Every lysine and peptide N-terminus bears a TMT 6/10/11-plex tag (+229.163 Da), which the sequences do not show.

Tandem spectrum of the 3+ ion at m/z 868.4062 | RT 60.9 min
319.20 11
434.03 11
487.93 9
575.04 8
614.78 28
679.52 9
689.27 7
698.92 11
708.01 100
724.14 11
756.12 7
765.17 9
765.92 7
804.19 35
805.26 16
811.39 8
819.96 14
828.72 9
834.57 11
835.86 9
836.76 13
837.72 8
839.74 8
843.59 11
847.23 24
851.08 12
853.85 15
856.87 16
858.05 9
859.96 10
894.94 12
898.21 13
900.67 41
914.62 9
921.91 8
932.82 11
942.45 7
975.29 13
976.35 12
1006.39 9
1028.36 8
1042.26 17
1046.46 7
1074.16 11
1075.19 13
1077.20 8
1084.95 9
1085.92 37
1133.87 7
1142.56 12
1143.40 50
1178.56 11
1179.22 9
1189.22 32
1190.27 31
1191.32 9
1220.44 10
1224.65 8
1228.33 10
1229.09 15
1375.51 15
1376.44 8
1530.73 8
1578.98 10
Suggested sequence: Q[-17.0265]YANDNGVDGEWTYDDATK (outside chance, 20%) or QYAN[-17.0265]DNGVDGEWTYDDATK (outside chance, 15%)
Marked peaks for the first candidate: 708.01 [y10 2+], 900.67 [y14 2+], 804.19 [b5], 1189.22 [b9], 614.78 [y8 2+ or b10-H2O 2+], 1042.26 [y7], 805.26 [b5 isotope], 1375.51 [b11], 975.29 [b7], 698.92 [y10-H2O 2+], 843.59 [y13 2+], 1228.33 [y8], 765.17 [y11 2+], 679.52 [y9 2+ or b11-H2O 2+], 1376.44 [b11 isotope], 575.04 [b3], 1028.36 [b16 2+], 689.27 [b4], 756.12 [y11-H2O 2+], 1046.46 [a8]

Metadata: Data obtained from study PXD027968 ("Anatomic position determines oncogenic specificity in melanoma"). The sample was taken from Homo sapiens. Sample conditions: strain: WM3918; material: melanoma cells; genotype: CRKL overexpression; extract: anti-V5 immunoprecipitation; multiplexed groups: V5-tagged CRKL bait (6 replicates) and untagged CRKL control (5 replicates). Protease used: trypsin. The instrument was Orbitrap Fusion Lumos, and the fragmentation method was CID. Fragment tolerance: 0.5 m/z.